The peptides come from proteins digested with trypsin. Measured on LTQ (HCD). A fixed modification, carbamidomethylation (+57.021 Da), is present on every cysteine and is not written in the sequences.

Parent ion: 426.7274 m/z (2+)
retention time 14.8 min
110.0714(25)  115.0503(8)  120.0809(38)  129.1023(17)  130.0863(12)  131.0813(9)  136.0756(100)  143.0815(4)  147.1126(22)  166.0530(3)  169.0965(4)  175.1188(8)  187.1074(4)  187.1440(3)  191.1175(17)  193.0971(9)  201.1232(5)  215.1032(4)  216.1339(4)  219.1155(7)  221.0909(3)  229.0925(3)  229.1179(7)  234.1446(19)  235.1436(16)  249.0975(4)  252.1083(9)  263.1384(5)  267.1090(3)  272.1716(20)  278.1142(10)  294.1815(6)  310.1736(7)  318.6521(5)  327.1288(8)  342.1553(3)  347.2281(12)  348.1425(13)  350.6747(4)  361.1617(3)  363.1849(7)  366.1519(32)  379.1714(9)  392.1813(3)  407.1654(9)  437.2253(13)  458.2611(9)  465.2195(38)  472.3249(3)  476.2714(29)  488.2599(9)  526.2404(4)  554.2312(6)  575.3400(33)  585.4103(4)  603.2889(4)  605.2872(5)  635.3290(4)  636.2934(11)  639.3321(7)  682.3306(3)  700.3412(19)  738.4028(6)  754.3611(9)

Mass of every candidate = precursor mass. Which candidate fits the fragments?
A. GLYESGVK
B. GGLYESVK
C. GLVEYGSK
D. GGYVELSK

D

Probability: 0.99
Peak assignments:
| m/z | ion |
|---|---|
| 136.0756 | Imm-Y |
| 575.3400 | y5 |
| 476.2714 | y4 |
| 147.1126 | y1 |
| 234.1446 | y2 |
| 129.1023 | y1-18 |
| 130.0863 | y1-17 |
| 347.2281 | y3 |
| 278.1142 | b3 |
| 458.2611 | y4-18 |
| 115.0503 | b2 |
| 738.4028 | y6 |
| 216.1339 | y2-18 |
| 392.1813 | int(YVE) |